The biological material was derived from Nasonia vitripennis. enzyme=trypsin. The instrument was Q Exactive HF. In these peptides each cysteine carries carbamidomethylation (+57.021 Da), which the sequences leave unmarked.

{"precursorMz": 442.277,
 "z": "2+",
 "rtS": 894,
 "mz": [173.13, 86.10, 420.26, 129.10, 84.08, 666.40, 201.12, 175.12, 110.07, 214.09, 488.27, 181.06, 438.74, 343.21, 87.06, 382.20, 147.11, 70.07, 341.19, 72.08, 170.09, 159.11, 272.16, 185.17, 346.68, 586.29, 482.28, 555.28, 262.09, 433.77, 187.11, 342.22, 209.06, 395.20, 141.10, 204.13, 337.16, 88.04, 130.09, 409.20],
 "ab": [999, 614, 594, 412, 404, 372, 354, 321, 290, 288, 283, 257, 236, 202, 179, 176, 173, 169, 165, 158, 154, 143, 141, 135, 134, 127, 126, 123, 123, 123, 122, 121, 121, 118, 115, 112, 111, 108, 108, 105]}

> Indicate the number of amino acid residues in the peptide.
8 residues long.

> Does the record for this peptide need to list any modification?
No, none to report.

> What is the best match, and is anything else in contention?
TVAIRPAR 95%

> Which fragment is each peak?
70.07 -> immonium P | 72.08 -> immonium V | 86.10 -> immonium L/I | 173.13 -> a2 | 175.12 -> y1 | 201.12 -> b2 | 272.16 -> b3 | 342.22 -> y6++ | 343.21 -> y3 | 433.77 -> precursor-NH3++ | 482.28 -> y4-NH3 | 666.40 -> y6-NH3

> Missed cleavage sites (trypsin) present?
Missed cleavages: none.